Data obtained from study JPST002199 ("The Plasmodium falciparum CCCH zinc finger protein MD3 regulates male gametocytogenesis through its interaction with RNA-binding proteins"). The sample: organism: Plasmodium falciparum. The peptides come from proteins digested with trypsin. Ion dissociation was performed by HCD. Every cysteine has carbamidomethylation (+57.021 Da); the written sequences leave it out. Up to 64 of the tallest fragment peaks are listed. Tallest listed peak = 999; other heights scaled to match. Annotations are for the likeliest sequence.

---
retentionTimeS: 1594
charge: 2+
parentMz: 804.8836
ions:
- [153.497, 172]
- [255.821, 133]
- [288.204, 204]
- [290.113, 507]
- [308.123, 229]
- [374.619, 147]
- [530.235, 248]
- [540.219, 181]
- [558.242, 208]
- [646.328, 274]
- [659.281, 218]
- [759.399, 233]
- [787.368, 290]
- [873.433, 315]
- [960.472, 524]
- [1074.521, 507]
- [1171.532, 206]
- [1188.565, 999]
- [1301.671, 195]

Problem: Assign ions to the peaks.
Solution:
- y2+, 288.204
- y5+, 646.328
- y6+, 759.399
- y7+, 873.433
- y8+, 960.472
- y9+, 1074.521
- y10+, 1188.565
- b3+, 308.123
- y10-NH3+, 1171.532
- b3-H2O+, 290.113

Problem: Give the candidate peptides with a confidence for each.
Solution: GSYINNSNINDELR
How sure: very strong